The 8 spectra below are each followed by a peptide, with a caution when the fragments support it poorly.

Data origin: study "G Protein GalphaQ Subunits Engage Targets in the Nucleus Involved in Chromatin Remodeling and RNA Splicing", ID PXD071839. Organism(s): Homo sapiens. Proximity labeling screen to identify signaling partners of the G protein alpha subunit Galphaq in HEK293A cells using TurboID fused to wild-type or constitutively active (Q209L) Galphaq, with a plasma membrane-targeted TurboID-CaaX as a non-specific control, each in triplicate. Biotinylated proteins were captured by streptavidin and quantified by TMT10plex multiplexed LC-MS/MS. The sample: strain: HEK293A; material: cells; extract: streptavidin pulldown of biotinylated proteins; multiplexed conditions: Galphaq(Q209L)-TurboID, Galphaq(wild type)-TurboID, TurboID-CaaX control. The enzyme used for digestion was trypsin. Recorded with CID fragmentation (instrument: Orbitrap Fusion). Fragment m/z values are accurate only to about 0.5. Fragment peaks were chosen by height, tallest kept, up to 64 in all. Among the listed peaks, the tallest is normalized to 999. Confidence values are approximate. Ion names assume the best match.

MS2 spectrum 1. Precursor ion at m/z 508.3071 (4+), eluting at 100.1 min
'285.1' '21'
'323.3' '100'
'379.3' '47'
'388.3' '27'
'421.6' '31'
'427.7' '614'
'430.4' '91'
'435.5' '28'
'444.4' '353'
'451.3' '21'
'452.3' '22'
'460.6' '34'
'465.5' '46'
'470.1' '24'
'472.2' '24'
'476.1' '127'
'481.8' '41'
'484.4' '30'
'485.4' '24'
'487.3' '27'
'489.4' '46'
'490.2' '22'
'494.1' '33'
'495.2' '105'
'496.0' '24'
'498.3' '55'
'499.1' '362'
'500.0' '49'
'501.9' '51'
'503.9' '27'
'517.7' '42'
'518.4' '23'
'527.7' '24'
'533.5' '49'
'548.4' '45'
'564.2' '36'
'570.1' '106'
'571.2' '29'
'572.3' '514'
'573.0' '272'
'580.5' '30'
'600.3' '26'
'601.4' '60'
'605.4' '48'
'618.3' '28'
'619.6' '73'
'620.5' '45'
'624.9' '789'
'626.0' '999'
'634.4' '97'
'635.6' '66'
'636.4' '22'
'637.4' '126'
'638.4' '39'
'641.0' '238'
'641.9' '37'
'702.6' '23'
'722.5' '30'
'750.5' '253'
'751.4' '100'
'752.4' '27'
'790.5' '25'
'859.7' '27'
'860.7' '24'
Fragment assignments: no assignments
Best match: unassigned

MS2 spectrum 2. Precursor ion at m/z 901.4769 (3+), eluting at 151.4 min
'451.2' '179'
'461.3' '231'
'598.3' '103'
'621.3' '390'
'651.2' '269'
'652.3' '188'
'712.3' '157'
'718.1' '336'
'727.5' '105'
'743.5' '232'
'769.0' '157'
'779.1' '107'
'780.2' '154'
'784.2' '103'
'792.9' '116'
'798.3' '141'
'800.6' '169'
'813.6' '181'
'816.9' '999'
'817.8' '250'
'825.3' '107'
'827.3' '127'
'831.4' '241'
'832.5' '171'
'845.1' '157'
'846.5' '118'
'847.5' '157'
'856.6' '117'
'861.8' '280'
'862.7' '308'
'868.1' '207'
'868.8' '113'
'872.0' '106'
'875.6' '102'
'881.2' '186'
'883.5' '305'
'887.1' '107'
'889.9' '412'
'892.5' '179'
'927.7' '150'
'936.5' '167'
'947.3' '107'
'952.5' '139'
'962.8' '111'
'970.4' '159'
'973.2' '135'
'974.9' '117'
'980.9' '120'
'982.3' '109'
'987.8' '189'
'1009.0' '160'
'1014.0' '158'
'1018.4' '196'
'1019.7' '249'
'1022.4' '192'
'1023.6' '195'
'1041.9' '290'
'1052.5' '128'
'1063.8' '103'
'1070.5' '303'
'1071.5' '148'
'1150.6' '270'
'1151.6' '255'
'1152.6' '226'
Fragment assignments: no assignments
Best match: unidentified

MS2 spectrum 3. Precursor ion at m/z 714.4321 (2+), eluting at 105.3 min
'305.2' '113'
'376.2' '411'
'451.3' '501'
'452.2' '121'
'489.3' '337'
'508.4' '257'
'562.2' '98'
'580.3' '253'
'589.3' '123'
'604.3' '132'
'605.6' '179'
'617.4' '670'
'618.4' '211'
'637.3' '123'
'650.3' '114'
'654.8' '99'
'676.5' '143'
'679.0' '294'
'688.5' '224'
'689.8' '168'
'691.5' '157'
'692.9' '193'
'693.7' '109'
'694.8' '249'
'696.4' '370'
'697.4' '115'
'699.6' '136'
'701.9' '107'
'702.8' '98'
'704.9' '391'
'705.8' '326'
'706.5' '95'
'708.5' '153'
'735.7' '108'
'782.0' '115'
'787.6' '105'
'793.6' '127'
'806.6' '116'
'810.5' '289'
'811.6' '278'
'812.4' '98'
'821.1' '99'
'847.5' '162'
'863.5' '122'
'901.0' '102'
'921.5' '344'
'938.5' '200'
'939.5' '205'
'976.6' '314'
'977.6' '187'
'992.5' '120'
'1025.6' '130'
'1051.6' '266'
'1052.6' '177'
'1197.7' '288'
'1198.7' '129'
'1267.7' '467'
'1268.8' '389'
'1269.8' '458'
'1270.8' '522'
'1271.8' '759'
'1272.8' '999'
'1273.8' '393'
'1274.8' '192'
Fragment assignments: 376.2 -> b1; 451.3 -> y1; 452.2 -> y1 isotope; 489.3 -> b2; 580.3 -> y2; 810.5 -> y4; 939.5 -> y5; 1052.6 -> y6
Best match: [TMTpro]-ALEMVEK[TMTpro]
How sure: highly likely, 90%

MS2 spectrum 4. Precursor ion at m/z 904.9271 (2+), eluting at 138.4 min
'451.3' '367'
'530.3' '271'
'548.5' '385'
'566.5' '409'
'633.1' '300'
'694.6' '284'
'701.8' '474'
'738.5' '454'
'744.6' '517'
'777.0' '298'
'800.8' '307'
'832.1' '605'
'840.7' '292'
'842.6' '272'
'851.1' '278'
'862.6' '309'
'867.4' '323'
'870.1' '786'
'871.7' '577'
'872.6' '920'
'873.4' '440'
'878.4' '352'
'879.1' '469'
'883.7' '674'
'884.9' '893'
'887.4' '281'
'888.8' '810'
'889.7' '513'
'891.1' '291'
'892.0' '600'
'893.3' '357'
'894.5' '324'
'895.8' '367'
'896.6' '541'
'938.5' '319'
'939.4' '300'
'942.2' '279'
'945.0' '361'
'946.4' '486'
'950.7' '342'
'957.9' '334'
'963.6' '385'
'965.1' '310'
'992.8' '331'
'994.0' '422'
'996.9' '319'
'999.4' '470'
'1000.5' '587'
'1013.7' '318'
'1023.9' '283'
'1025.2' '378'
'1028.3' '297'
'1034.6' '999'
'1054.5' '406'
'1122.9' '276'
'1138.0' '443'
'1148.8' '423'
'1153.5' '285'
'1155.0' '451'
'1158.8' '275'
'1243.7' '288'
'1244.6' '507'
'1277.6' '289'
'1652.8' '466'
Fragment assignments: no assignments
Best match: no reliable match

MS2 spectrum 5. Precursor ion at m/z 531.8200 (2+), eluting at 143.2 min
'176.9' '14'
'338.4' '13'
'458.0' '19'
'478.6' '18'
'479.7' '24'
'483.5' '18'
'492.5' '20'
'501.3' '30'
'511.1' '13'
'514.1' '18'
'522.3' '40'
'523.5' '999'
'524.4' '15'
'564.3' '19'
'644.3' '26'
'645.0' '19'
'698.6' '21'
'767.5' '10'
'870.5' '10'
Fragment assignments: no assignments
Best match: unidentified

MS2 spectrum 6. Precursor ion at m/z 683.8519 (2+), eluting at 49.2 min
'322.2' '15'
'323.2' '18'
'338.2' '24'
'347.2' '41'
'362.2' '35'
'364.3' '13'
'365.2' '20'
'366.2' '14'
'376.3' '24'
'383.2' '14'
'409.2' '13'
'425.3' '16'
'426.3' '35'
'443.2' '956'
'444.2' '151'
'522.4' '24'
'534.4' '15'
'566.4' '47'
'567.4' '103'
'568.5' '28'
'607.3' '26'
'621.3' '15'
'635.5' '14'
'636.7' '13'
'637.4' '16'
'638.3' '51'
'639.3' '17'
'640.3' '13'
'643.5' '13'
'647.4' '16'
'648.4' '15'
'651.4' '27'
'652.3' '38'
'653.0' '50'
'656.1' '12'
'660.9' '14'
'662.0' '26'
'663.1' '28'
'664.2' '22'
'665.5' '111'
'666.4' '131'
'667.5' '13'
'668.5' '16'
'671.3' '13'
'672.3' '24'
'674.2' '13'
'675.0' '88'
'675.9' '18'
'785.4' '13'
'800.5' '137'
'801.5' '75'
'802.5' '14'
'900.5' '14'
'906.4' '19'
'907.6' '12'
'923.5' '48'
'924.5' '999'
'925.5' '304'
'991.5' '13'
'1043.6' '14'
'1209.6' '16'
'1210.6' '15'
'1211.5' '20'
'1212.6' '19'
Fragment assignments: 376.3 -> b1; 426.3 -> y4-NH3; 443.2 -> y4; 444.2 -> y4 isotope; 675.0 -> precursor-H2O^2; 924.5 -> b7; 925.5 -> b7 isotope
Best match: [TMTpro]-ATGSTSDPGNR
How sure: less likely, 35%

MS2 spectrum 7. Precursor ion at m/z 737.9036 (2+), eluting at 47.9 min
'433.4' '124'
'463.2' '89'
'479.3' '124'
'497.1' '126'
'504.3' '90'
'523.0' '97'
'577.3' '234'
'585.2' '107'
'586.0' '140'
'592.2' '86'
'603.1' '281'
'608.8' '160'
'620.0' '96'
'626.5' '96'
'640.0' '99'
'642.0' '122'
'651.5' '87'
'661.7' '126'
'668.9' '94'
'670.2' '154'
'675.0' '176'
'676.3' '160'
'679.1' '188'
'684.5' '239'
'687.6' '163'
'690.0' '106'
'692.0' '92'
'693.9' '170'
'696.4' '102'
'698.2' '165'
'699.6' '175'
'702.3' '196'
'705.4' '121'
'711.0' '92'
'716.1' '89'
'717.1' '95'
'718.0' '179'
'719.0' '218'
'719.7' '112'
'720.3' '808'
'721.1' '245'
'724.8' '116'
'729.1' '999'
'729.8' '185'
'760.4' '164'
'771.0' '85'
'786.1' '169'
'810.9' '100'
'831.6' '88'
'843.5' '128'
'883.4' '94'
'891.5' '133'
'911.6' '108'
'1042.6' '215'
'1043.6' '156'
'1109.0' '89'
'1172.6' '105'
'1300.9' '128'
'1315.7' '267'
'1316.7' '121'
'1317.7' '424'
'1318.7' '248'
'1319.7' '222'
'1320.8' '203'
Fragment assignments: 433.4 -> b1; 504.3 -> b2; 729.1 -> precursor-H2O^2; 760.4 -> b4; 831.6 -> b5; 843.5 -> y7; 1042.6 -> y9; 1043.6 -> y9 isotope; 1172.6 -> b8; 1300.9 -> b9
Best match: [TMTpro]-QAQQAQNVQR
How sure: more likely than not, 80%

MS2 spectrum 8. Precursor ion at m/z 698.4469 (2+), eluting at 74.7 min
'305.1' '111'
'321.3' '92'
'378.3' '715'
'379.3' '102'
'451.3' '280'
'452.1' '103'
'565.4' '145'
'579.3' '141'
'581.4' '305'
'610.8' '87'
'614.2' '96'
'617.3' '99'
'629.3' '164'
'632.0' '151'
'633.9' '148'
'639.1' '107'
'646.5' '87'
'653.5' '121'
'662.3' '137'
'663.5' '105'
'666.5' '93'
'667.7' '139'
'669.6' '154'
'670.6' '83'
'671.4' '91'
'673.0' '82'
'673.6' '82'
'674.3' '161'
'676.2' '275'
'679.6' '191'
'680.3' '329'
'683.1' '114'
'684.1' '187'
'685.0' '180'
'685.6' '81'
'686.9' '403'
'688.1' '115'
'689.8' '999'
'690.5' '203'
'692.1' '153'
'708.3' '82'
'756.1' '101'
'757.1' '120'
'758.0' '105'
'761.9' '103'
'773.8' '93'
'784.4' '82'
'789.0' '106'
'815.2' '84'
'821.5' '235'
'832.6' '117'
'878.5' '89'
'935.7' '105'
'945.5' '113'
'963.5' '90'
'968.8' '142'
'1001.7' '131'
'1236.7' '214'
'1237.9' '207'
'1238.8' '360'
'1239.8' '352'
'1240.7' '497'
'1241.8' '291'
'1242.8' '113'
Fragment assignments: 451.3 -> y1; 452.1 -> y1 isotope; 646.5 -> y3-NH3; 689.8 -> precursor-H2O^2; 832.6 -> b5; 878.5 -> y5; 935.7 -> y6; 945.5 -> b6
Best match: [TMTpro]-RGNTVLK[TMTpro]
How sure: more likely than not, 75%